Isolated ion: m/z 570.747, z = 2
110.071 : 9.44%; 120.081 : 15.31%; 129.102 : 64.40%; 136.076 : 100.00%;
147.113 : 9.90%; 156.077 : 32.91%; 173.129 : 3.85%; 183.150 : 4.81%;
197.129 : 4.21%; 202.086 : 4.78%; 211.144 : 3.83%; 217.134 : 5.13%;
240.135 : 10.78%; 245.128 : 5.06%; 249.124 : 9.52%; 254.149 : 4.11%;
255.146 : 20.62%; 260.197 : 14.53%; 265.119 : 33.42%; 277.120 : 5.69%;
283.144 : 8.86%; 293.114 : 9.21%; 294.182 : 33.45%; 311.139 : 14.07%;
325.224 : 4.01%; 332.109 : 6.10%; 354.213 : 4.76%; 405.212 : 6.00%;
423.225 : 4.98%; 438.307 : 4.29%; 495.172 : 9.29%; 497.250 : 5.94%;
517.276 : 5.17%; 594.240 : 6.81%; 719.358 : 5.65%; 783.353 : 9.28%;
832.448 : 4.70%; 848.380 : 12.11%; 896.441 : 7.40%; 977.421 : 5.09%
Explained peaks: 110.071: Imm-H, 136.076: Imm-Y, 156.077: y1, 255.146: y2, 265.119: a2, 293.114: b2, 332.109: internal DTD, 354.213: y3, 495.172: internal DTDY, 517.276: y4, 848.380: y7, 977.421: y8
Putative peptide: YEDTDYVVH (0.99)
Molecular formula: C51H69N11O19
Theoretical neutral mass: 1139.4771 Da
Matched intensity: 47%
Bond coverage: 6 of 8
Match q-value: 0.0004
Source protein: Galectin (lgals9l3, Q6TLH6)
Location: 65-73
Taxon: Danio rerio
Peptide ends: one end was not made by the enzyme
Order taken from the database: D3-D5

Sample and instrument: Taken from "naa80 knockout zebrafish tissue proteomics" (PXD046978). Biological source: Danio rerio. Sample conditions: material: gut; genotype: wild type. Enzyme used for proteolysis: trypsin. Instrument = Orbitrap Exploris 480; fragmentation = HCD.